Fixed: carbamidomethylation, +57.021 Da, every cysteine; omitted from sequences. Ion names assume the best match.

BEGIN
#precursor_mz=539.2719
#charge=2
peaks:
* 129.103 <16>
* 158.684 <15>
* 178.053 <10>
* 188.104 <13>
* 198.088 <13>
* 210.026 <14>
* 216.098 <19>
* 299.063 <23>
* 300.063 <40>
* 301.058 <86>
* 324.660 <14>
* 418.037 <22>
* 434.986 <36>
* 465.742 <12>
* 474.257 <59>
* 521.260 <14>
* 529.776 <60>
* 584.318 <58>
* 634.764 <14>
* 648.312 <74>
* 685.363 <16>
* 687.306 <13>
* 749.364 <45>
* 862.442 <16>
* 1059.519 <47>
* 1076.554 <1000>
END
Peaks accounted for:
188.10: a2
198.09: b2-H2O
216.10: b2
324.66: y5++
584.32: y5-CH4SO
648.31: y5
685.36: y6-CH4SO
749.36: y6
862.44: y7
Call: NTLTPTQM(ox)R [90%]
Error: +0.7 ppm
Intensity explained: 15%
Protein: GTPase Der (der, P0A6P6)
Location: 469-477
Organism: Escherichia coli
Precursor neutral mass: 1076.529 Da

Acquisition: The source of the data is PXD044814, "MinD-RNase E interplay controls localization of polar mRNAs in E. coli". Source organism: Escherichia coli. Experimental condition: strain: chi1488 (minicell-producing); material: minicells (cell poles); extract: anti-GFP pull-down of MS2-GFP-bound RNA, on-bead tryptic digest. Peptides were produced with trypsin as the protease. Instrument = Q Exactive Plus. Where isotope peaks gave a fragment's charge, it was converted to its singly charged m/z.